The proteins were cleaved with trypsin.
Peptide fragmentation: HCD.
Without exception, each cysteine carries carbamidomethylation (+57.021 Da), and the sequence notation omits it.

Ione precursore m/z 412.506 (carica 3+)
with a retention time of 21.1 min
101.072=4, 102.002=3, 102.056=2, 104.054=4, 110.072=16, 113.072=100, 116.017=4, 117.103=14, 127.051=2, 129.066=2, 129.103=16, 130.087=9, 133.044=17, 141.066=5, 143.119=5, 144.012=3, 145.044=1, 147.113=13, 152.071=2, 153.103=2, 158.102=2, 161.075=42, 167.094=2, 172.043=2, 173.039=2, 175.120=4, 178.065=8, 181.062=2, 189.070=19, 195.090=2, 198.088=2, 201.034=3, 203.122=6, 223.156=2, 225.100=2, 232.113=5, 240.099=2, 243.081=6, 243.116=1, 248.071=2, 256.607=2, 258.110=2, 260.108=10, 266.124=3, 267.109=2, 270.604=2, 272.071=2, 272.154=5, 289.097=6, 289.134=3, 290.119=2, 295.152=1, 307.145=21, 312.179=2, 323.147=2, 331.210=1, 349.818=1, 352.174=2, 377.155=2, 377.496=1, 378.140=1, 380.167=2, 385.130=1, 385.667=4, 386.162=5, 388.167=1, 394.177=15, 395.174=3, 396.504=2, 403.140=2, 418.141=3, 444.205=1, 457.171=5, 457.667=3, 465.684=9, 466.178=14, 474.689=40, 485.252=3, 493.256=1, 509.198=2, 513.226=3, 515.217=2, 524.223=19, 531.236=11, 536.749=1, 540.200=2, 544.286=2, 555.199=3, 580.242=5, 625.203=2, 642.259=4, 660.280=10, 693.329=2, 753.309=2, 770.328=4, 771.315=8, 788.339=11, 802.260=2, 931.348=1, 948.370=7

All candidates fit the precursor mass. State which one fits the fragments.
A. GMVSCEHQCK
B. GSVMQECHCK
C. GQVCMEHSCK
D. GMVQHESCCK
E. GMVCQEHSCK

E. How many b and y ions does each candidate match? 6 for A, 3 for B, 6 for C, 6 for D and 11 for E.

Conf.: 99%
Peak identities:
101.07  immonium Q
102.06  immonium E
104.05  immonium M
110.07  immonium H
129.10  y1-H2O
130.09  y1-NH3
133.04  immonium C(cam)
147.11  y1
161.08  a2
189.07  b2
225.10  HS internal
232.11  VC-CO internal
240.10  QE-H2O internal
248.07  SC internal
258.11  QE internal
260.11  VC internal
266.12  y4 2+
267.11  EH internal
289.10  CQ internal
289.13  y2-H2O
290.12  y2-NH3
307.15  y2
349.82  y8 3+
385.13  HSC internal
385.67  y6-H2O 2+
386.16  y6-NH3 2+
388.17  VCQ internal
394.18  y3
418.14  CQE internal
465.68  y7-H2O 2+
466.18  y7-NH3 2+
474.69  y7 2+
513.23  y4-H2O
515.22  y8-H2O 2+
524.22  y8 2+
531.24  y4
555.20  CQEH internal
660.28  y5
770.33  y6-H2O
771.32  y6-NH3
788.34  y6
931.35  y7-NH3
948.37  y7